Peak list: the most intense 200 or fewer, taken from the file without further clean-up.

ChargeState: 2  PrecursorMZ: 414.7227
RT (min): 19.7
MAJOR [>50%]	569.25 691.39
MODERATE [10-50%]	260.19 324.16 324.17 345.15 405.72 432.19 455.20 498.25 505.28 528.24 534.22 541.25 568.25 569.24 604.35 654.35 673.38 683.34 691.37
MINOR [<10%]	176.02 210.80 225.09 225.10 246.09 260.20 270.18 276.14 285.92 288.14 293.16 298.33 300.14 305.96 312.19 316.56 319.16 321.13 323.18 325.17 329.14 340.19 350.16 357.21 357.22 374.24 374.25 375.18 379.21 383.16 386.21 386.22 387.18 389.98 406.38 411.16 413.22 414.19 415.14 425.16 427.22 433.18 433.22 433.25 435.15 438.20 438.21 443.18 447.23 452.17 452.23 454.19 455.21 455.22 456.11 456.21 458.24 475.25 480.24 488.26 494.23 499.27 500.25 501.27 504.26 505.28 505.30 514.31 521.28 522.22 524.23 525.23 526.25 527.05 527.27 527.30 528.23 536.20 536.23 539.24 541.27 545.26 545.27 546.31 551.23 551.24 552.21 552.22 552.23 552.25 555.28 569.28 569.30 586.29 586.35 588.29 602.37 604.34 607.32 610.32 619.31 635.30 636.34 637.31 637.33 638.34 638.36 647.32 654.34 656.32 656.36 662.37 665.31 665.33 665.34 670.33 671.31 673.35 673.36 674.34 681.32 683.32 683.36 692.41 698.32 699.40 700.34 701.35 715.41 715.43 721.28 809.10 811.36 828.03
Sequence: HSVMNIK [99%]
Modified residues: none | Calculated mass: 827.4324 Da | Mass error: -1.8 ppm | Matched intensity: 28% | Bond coverage: 5 of 6 | Measured neutral mass: 827.431 Da
Ion assignments:
260.20 → y2
374.24 → y3
505.28 → y4
604.35 → y5
691.39 → y6
324.17 → b3
455.21 → b4
569.25 → b5
357.22 → y3-NH3
488.26 → y4-NH3
673.38 → y6-H2O
551.24 → b5-H2O
665.31 → b6-NH3
541.25 → a5
405.72 → precursor-H2O^2+
432.19 → int. SVMN
458.24 → int. VMNI

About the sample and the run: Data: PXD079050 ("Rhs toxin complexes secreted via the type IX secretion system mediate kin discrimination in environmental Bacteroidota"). The sample under study is from Chryseobacterium nematophagum. Enzyme used for proteolysis: trypsin. Data acquired on timsTOF HT.